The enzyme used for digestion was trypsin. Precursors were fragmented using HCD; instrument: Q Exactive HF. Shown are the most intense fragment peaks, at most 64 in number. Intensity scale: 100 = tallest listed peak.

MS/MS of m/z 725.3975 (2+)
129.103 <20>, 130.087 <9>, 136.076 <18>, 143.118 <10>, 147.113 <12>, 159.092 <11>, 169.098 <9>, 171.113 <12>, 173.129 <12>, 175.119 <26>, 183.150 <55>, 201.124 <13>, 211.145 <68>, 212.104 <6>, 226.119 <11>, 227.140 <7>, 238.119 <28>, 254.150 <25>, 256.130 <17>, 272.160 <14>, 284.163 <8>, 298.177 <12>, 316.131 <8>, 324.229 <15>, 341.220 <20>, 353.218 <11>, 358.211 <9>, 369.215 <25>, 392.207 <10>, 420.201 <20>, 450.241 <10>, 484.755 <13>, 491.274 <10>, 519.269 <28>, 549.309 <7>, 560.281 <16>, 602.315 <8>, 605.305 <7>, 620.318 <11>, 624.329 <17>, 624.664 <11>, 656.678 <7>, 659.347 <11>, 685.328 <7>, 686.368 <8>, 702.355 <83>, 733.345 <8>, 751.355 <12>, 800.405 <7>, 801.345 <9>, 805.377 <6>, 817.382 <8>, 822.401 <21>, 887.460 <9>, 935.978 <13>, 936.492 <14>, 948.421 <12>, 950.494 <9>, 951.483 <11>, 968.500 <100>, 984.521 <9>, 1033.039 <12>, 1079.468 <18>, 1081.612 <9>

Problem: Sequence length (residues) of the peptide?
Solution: It has 14 residues.

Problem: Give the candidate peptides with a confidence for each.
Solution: ASPLLPANHVTMAK, 99%

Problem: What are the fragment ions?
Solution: 129.103 [y1-18]; 130.087 [y1-17]; 147.113 [y1]; 201.124 [y2-17]; 238.119 [b3-18]; 256.130 [b3]; 298.177 [SPL internal]; 324.229 [PLL internal]; 341.220 [a4]; 369.215 [b4]; 420.201 [PANH internal]; 450.241 [y4]; 484.755 [y9^2]; 519.269 [PANHV internal]; 549.309 [y5]; 620.318 [PANHVT internal]; 686.368 [y6]; 800.405 [y7]; 950.494 [y9-18]; 951.483 [y9-17]; 968.500 [y9]

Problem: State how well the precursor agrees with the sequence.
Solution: Referenced to the computed m/z of 725.3978, the error is -0.4 ppm.